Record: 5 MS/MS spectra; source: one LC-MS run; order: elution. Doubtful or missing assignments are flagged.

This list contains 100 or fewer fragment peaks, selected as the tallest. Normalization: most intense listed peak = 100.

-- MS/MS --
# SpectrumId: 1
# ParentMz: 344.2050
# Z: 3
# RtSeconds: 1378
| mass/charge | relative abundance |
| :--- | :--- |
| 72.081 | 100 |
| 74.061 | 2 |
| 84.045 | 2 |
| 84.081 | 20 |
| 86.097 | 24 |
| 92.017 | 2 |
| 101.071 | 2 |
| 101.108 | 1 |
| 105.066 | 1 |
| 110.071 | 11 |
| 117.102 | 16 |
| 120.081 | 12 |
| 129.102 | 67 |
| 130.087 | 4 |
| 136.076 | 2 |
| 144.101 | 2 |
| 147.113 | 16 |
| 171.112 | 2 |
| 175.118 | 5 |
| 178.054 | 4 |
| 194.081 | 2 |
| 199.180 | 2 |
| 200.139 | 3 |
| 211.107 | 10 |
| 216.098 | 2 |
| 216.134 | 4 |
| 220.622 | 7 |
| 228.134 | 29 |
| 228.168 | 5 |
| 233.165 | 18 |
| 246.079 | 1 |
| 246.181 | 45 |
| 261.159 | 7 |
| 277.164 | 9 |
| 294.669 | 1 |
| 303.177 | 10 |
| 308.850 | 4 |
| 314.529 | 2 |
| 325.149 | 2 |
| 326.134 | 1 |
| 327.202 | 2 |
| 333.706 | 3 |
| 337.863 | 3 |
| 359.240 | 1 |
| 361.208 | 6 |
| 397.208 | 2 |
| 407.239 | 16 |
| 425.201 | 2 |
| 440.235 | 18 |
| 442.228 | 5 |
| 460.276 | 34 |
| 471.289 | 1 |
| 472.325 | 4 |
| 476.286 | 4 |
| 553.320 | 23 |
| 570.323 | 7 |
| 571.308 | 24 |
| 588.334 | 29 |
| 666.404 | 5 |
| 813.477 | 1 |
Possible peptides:
1. SKFIIHQR with an M+2 precursor	confident
Modifications: none | Measured neutral mass: 1029.593 Da (M+2 peak)
Fragment annotation:
ion	m/z
y1	175.118
y2	303.177
y3	440.235
y3(2+)	220.622
y4	553.320
y4(2+)	277.164
y5	666.404
y5(2+)	333.706
y6	813.477
y6(2+)	407.239
y7(2+)	471.289
y7(3+)	314.529
b2	216.134
b4	476.286
precursor-17(3+)	337.863
Imm-Q-17	84.045
Imm-K-17	84.081
Imm-L/I	86.097
Imm-Q	101.071
Imm-K	101.108
Imm-H	110.071
Imm-F	120.081

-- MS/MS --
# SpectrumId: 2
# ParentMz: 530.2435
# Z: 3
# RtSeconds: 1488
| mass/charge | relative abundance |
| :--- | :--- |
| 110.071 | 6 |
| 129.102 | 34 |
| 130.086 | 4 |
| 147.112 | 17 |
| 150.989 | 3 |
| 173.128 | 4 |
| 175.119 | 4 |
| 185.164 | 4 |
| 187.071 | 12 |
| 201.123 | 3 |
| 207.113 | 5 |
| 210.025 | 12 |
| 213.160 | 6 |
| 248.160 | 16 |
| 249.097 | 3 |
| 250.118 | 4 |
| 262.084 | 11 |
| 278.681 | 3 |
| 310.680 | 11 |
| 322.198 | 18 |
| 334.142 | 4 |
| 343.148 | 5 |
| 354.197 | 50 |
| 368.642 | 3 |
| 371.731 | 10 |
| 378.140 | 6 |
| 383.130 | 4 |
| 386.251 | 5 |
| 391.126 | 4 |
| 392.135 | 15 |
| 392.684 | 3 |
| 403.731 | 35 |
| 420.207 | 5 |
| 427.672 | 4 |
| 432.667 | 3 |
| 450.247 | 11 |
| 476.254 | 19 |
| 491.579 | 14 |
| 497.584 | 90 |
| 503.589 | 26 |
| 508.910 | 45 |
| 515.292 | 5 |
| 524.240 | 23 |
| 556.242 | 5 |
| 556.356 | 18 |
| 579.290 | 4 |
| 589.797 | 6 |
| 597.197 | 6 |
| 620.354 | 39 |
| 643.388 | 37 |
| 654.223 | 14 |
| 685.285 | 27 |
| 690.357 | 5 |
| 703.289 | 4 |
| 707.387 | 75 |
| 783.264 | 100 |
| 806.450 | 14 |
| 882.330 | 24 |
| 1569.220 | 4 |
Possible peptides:
1. S(+79.97)RSGEGEVSGLM(+15.99)RK	leaning
2. SRS(+79.97)GEGEVSGLM(+15.99)RK	doubtful
Measured neutral mass: 1587.709 Da
Fragment annotation (best match):
ion	m/z
y1	147.112
y3	450.247
y5	620.354
y5(2+)	310.680
y6	707.387
y6(2+)	354.197
y7	806.450
y7(2+)	403.731
y11(2+)	589.797
b5	597.197
b6	654.223
b7	783.264
b7(2+)	392.135
b8	882.330
y1-18	129.102
y1-17	130.086
y3-64	386.251
y5-64	556.356
y5-64(2+)	278.681
y6-64	643.388
y6-17	690.357
y6-64(2+)	322.198
y7-64(2+)	371.731
b5-98(2+)	250.118
b6-98	556.242
b7-98	685.285
b7-98(2+)	343.148
b7-18(2+)	383.130
b8-98(2+)	392.684
b8-18(2+)	432.667
precursor-98(3+)	497.584
precursor-64(3+)	508.910
precursor-18(3+)	524.240
int(GE)	187.071

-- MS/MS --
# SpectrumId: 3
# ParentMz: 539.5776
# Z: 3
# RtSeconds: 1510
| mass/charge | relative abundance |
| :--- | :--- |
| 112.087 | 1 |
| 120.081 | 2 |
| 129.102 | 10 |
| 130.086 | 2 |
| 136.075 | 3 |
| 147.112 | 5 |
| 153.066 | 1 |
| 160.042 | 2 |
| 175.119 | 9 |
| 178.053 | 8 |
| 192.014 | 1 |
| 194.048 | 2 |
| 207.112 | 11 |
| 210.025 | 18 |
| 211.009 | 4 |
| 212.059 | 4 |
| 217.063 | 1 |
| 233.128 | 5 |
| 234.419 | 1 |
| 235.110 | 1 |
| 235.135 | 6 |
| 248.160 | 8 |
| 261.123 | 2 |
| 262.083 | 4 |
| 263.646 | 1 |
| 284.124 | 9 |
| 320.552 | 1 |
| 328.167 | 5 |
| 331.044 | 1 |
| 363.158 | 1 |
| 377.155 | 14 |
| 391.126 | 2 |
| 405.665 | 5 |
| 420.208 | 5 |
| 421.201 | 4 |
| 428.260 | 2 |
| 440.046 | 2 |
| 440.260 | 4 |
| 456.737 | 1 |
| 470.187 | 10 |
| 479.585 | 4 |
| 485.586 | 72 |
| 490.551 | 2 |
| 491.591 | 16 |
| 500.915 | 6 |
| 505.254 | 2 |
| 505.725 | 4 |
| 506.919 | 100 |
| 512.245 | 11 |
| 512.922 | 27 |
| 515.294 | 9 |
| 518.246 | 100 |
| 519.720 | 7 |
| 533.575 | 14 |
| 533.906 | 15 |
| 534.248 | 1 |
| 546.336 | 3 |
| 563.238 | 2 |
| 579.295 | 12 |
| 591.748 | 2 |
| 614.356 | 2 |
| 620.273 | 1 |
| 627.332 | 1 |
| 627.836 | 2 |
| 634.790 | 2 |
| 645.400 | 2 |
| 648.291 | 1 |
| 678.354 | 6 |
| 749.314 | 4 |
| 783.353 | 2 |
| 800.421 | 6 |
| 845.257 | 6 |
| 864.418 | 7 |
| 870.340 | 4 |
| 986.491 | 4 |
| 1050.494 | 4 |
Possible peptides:
1. RSRS(+79.97)GEGEVSGLM(+15.99)R	leaning
2. RS(+79.97)RSGEGEVSGLM(+15.99)R	doubtful
Measured neutral mass: 1615.711 Da
Fragment annotation (best match):
ion	m/z
y1	175.119
y5	579.295
y6	678.354
y8	864.418
y10	1050.494
b4(2+)	284.124
b6(2+)	377.155
b7(2+)	405.665
b8(2+)	470.187
b9(2+)	519.720
b10(2+)	563.238
b11(2+)	591.748
b12(2+)	648.291
y2-17(2+)	153.066
y4-64	428.260
y5-64	515.294
y8-64	800.421
y10-64	986.491
b4-98(2+)	235.135
b5-98(2+)	263.646
b6-98(2+)	328.167
b8-98(2+)	421.201
precursor-98(3+)	506.919
precursor-64(3+)	518.246
precursor-18(3+)	533.575
precursor-17(3+)	533.906
Imm-R-17	112.087

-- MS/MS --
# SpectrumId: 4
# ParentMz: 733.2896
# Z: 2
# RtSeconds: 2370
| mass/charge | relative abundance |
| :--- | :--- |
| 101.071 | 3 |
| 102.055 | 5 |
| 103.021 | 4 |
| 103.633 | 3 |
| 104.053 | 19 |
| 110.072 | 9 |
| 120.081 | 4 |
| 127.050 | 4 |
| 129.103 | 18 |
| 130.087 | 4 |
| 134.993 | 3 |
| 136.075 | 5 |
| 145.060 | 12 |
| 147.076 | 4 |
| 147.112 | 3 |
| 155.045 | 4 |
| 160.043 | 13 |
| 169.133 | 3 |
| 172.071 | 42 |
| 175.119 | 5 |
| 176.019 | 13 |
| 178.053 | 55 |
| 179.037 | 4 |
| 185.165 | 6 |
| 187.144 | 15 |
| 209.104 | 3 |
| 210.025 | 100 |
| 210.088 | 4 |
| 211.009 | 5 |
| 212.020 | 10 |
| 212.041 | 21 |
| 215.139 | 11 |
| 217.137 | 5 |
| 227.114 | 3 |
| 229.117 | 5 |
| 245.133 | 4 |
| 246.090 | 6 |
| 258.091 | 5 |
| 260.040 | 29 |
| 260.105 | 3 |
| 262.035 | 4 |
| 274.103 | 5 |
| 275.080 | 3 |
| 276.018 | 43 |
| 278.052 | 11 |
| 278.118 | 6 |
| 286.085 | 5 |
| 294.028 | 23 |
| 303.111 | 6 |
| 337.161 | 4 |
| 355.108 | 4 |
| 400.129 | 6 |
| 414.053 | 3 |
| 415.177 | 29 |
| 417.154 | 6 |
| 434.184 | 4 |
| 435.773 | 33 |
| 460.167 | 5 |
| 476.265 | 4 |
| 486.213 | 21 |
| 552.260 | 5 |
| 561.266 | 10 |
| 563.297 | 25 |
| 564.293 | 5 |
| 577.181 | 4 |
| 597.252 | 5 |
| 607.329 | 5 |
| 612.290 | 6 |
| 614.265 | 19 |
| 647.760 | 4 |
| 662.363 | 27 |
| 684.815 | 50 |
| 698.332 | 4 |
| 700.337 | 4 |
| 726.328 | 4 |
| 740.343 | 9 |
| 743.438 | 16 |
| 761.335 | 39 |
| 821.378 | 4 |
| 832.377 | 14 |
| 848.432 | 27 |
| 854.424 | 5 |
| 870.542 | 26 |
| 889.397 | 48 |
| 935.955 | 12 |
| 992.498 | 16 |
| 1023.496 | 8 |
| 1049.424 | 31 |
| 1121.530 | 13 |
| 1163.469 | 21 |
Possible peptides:
1. GNMNC(+57.02)GAFQAHQM	confident
Modifications: carbamidomethylation on C5 | Measured neutral mass: 1464.565 Da | Cleavage: one end was not made by the enzyme
Fragment annotation:
ion	m/z
y2	278.118
y3	415.177
y4	486.213
y5	614.265
y6	761.335
y7	832.377
y8	889.397
y9	1049.424
y10	1163.469
y11(2+)	647.760
b2	172.071
b3	303.111
b4	417.154
b5	577.181
y2-18	260.105
y5-17	597.252
b2-17	155.045
b3-17	286.085
b4-17	400.129
int(QAH)	337.161
Imm-Q	101.071
Imm-M	104.053
Imm-H	110.072
Imm-F	120.081

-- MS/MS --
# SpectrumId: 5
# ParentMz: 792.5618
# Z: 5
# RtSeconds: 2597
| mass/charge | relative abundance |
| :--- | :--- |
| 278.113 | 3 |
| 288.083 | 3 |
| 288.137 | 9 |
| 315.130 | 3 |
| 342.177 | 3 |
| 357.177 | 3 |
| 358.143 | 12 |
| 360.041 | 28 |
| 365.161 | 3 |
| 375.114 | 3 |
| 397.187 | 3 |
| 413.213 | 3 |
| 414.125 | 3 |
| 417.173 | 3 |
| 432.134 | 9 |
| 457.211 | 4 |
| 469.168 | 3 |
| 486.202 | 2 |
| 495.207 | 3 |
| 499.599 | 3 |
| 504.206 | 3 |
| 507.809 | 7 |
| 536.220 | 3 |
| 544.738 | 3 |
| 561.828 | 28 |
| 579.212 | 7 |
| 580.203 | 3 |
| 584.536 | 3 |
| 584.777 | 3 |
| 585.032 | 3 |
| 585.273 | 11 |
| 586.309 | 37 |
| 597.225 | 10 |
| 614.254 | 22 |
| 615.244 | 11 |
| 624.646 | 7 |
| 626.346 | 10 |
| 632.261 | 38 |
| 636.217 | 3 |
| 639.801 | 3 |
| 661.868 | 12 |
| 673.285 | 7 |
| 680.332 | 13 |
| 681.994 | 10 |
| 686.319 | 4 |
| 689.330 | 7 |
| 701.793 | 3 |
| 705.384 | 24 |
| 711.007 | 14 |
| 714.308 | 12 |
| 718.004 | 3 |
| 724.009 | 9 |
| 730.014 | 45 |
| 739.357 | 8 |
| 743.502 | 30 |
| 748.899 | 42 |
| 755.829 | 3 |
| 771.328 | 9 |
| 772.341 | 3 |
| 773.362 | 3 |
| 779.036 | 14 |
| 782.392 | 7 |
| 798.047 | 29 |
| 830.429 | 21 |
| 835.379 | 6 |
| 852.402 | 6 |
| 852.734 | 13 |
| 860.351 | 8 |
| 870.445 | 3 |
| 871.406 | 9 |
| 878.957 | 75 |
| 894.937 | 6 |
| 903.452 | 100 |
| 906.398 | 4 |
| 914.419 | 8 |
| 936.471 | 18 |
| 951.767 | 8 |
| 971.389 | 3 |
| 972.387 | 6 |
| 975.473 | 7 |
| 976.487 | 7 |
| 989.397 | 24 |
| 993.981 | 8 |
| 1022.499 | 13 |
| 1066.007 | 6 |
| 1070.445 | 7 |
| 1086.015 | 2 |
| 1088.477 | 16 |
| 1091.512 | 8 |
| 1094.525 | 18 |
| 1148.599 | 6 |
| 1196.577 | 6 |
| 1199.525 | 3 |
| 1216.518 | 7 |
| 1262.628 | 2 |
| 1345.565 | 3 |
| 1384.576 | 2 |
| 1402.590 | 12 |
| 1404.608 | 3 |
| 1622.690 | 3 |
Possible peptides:
1. QGSGSSQPMEVQEGYGFGSGDDPYSSAEPHVSGVKRSR with an M+2 precursor	confident
Modifications: none | Measured neutral mass: 3957.773 Da (M+2 peak)
Fragment annotation:
ion	m/z
y10(2+)	561.828
y11(2+)	626.346
y12(2+)	661.868
y13(2+)	705.384
y14(2+)	748.899
y14(3+)	499.599
y15(2+)	830.429
y16(2+)	878.957
y16(3+)	586.309
y17(2+)	936.471
y17(3+)	624.646
y18(2+)	993.981
y19(2+)	1022.499
y19(3+)	681.994
y20(2+)	1066.007
y20(3+)	711.007
y21(2+)	1094.525
y21(3+)	730.014
y22(3+)	779.036
y23(2+)	1196.577
y23(3+)	798.047
y24(3+)	852.402
y25(3+)	871.406
y26(3+)	914.419
b5	417.173
b6	504.206
b7	632.261
b9	860.351
b10	989.397
b11	1088.477
b12	1216.518
b13	1345.565
b14	1402.590
b16	1622.690
y16-17(2+)	870.445
y21-17(2+)	1086.015
b7-18	614.254
b7-17	615.244
b10-18	971.389
b11-18	1070.445
b14-18	1384.576
int(GYG)	278.113
int(GDD)	288.083
int(QEG)	315.130
int(EVQ)	357.177
int(PME)	358.143
int(SGDD)	375.114
int(PMEV)	457.211
int(QPME)	486.202
int(PMEVQ)	585.273
int(PMEVQE)	714.308
y24(3+) iso1	852.734
b10-18 iso1	972.387

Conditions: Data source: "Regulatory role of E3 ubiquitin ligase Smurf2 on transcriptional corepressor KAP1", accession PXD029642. The sample material stems from Homo sapiens. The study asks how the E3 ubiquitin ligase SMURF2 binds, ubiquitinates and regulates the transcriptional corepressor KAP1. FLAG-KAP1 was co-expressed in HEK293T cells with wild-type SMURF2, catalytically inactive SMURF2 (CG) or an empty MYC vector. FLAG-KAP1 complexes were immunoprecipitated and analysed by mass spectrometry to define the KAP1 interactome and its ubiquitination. The protease used was trypsin. Instrument: Q Exactive, HCD.